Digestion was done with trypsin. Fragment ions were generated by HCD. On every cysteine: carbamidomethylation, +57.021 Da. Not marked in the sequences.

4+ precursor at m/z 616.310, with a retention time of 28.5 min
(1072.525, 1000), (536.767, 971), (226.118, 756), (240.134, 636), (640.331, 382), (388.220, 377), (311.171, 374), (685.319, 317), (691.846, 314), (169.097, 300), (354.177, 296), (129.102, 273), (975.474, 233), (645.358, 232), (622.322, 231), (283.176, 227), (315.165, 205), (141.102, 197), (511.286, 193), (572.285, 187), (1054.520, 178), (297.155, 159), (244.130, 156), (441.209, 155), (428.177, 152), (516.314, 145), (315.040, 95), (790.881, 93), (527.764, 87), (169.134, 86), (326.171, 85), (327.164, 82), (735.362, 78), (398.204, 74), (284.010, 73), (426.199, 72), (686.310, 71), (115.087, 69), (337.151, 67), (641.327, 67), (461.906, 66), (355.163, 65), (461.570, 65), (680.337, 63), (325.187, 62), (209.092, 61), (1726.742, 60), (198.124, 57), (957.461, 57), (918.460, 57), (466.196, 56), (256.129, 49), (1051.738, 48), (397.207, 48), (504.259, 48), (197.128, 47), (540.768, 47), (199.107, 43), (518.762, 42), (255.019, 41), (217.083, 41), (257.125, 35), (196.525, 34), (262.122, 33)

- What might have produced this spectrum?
  #1 DKAPVQ(deam)PQQSPAAAPGGTDEKPSGK	98%

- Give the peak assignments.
    129.102 y1-H2O
  141.102 int(AP-CO)
  169.097 int(AP)
  169.134 int(PV-CO)
  197.128 int(PV)
  217.083 int(TD)
  226.118 b2-H2O
  240.134 int(PAA)
  244.130 b2
  256.129 int(SPA)
  257.125 int(QQ)
  297.155 b3-H2O
  311.171 int(PAAA)
  315.165 b3
  326.171 int(PVQ(deam))
  327.164 int(SPAA)
  354.177 int(PQQ)
  355.163 int(Q(deam)PQ)
  388.220 y4
  397.207 int(APVQ(deam))
  428.177 int(PGGTD)
  441.209 int(PQQS)
  461.570 y15 3+
  461.906 y15 3+ iso1
  511.286 b5
  516.314 y5
  527.764 y11-H2O 2+
  536.767 y11 2+
  540.768 b10 2+
  572.285 y12 2+
  622.322 b6-H2O
  640.331 b6
  645.358 y6
  691.846 y15 2+
  735.362 y16 2+
  790.881 y17-NH3 2+
  918.460 y9
  957.461 y10-H2O
  975.474 y10
  1054.520 y11-H2O
  1072.525 y11